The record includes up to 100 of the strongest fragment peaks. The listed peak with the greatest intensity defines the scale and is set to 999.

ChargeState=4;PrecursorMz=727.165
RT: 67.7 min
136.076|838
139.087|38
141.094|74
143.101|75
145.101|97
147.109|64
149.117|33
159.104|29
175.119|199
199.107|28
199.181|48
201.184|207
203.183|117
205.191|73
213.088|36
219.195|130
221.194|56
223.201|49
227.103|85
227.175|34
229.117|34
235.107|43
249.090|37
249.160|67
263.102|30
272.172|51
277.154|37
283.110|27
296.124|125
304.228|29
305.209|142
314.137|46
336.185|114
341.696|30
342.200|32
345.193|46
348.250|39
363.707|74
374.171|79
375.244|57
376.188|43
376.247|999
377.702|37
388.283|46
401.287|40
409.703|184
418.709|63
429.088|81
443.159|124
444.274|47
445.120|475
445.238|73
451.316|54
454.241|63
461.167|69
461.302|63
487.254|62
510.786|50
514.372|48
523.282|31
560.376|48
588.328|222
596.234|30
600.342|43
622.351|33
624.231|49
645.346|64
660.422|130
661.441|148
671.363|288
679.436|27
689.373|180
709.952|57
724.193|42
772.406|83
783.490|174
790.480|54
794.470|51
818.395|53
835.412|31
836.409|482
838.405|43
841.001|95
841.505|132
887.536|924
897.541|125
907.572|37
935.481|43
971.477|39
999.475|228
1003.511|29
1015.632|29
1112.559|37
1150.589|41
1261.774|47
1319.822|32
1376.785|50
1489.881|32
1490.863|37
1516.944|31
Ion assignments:
175.12,y(1)
401.29,y(3)
514.37,y(4)
661.44,y(5)
790.48,y(6)
887.54,y(7)
444.27,y(7)(2+)
1319.82,y(8)
660.42,y(8)(2+)
709.95,y(9)(2+)
783.49,y(10)(2+)
841.00,y(11)(2+)
897.54,y(12)(2+)
376.25,b(1)
588.33,b(3)
689.37,b(4)
836.41,b(5)
999.48,b(6)
1112.56,b(7)
671.36,b(4)-H2O
772.41,b(5)-CH4SO
818.40,b(5)-H2O
935.48,b(6)-CH4SO
348.25,a(1)
971.48,a(6)
199.11,PE-CO internal
199.18,LL-CO internal
213.09,PD internal
227.10,PE internal
227.18,LL internal
229.12,LD internal
235.11,DF-CO internal
249.09,TM[+15.9949] internal
249.16,YL-CO internal
263.10,DF internal
277.15,YL internal
296.12,PDT-H2O internal
314.14,PDT internal
342.20,LLD internal
374.17,PEF internal
376.19,LDF internal
461.17,PDTM[+15.9949] internal
487.25,PEFL internal
600.34,PEFLL internal
624.23,PDTM[+15.9949]Y internal
679.44,FVK[+304.2054] internal
794.47,DFVK[+304.2054] internal
136.08,immonium Y
305.21,whole tag
841.51,y(11)(2+) M+1
Best match: [+304.2054]-APDTM[+15.9949]YLLDFVK[+304.2054]PEFLLLR
ID confidence: confident, 99%
Modified residues: an iTRAQ 8-plex tag on the N-terminus, oxidation on M5 and an iTRAQ 8-plex tag on K12
Molecular formula: C123[13C]14H217N29[15N]2O35S
Calculated monoisotopic mass: 2904.6284 Da
Matched intensity: 67%
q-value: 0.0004
Precursor neutral mass: 2904.631 Da
Stretches of unproven order: P2-D3

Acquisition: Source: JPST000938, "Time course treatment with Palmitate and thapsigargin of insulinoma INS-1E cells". The sample is from Rattus rattus. Sample conditions: material: INS-1E insulinoma cells; strain: INS-1E. The digest was prepared with trypsin. Recorded with HCD fragmentation (instrument: LTQ Orbitrap Velos).